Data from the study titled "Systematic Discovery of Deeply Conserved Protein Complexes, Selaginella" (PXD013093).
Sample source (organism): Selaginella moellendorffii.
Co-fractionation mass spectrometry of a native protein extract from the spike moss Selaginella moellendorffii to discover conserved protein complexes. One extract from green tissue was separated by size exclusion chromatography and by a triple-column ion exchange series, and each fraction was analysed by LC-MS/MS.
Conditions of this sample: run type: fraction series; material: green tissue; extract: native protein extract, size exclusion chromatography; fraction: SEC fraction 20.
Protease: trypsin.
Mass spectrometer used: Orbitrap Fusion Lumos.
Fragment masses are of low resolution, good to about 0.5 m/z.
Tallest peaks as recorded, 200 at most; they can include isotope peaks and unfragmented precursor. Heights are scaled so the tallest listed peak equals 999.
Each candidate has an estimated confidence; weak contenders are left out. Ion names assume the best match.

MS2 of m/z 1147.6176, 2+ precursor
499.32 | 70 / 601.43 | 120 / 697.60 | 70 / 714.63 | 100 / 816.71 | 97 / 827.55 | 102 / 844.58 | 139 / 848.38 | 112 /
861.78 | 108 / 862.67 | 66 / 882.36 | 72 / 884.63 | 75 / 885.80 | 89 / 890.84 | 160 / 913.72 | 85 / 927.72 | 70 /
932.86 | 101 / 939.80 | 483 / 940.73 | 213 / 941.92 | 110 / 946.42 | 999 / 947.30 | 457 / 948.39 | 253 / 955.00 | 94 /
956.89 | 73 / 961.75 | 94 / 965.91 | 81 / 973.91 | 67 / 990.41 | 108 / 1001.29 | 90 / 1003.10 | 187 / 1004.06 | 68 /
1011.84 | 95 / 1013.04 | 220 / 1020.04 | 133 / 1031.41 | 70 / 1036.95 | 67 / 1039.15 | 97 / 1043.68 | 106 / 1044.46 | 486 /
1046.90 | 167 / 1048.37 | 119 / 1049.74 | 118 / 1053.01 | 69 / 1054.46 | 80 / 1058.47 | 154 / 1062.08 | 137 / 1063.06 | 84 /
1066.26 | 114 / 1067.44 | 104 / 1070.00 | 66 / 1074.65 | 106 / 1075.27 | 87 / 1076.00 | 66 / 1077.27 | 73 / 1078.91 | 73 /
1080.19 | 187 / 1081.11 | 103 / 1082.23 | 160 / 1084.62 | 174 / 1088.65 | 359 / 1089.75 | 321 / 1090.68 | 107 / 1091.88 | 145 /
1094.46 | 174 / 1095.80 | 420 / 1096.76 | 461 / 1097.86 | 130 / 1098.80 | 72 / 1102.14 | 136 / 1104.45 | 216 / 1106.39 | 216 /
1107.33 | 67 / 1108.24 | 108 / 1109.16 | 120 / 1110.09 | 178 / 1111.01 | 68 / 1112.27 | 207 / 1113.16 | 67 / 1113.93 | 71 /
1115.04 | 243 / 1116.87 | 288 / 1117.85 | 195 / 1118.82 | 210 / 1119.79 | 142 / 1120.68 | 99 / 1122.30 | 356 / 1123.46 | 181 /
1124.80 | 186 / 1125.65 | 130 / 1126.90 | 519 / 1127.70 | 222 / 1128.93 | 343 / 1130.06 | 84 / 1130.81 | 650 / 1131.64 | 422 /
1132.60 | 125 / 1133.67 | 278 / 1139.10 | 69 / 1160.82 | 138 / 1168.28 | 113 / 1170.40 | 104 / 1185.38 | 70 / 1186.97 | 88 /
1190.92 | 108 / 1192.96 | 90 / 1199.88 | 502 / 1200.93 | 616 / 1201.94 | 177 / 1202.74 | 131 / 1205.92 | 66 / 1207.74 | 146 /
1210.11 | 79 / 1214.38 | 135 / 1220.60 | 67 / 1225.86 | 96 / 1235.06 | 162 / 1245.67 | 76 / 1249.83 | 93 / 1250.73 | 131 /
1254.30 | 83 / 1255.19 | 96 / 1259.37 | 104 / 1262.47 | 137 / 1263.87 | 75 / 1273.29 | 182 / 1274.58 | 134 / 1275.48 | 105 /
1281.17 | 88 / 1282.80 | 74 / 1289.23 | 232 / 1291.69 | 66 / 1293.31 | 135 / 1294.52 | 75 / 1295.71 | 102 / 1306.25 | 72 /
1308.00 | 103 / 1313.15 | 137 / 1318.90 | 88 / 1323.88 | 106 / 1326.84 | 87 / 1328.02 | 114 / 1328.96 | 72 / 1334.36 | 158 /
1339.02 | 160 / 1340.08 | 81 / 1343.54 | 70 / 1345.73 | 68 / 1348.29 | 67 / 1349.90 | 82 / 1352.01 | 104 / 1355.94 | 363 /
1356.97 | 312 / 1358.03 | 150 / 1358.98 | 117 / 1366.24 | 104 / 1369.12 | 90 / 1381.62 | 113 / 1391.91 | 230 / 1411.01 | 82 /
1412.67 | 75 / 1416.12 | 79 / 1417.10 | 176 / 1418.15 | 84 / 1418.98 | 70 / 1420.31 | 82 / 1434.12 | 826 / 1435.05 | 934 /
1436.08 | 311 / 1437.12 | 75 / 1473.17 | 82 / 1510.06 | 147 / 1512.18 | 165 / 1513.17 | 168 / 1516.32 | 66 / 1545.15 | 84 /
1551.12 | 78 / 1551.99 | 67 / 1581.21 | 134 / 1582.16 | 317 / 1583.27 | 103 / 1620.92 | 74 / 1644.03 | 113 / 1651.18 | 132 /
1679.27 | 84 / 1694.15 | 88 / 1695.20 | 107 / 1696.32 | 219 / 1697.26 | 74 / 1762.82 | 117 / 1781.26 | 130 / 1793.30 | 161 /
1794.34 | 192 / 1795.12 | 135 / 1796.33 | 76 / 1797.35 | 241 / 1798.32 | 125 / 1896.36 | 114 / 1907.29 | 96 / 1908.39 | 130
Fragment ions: 714.63 b_7 or y_6; 844.58 b_8-17; 861.78 b_8; 862.67 b_8 iso1; 939.80 y_8; 1095.80 b_10; 1199.88 y_10; 1355.94 b_12; 1356.97 b_12 iso1; 1434.12 y_12; 1694.15 b_15; 1695.20 y_14
Likeliest peptide: TAVQVTNFPHPYPQLVNLQK, near certain
Modified residues: none; Monoisotopic mass: 2293.2219 Da; Share of listed intensity explained: 11%; Stretches of unproven order: T1-T6, N7-F8, P9-H10, P11-Y12, P13-L15, V16-K20